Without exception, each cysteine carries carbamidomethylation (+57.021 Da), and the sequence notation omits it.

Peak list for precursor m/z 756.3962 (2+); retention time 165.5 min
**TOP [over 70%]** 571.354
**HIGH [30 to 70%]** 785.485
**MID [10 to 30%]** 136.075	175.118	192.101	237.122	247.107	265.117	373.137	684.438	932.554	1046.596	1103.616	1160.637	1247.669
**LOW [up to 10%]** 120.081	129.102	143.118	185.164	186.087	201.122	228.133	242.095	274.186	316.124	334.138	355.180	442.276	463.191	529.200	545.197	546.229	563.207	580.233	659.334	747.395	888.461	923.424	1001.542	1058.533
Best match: YTSGGNFTIPTVVR [99%]
Mods: none
Calculated monoisotopic mass: 1510.7780 Da
Matched intensity: 80%
Cleavages seen: 10 of 13
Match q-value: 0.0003
Observed mass: 1510.778 Da
Order not fixed by the main ion series: Y1-T2, P10-V12
Fragment assignments: 175.118 is y1 | 274.186 is y2 | 571.354 is y5 | 684.438 is y6 | 785.485 is y7 | 932.554 is y8 | 1046.596 is y9 | 1103.616 is y10 | 1160.637 is y11 | 1247.669 is y12 | 265.117 is b2 | 580.233 is b6 | 247.107 is b2-H2O | 334.138 is b3-H2O | 563.207 is b6-NH3 | 923.424 is b9-H2O | 237.122 is a2 | 747.395 is precursor-H2O++ | 201.122 is int TV | 316.124 is int SGGN | 120.081 is imm F | 136.075 is imm Y

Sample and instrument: Conditions of this sample: organism: Synechococcus; treatment: cyanophage infection. Digestion protease: trypsin. Tandem mass spectra were obtained on Q Exactive by means of HCD fragmentation.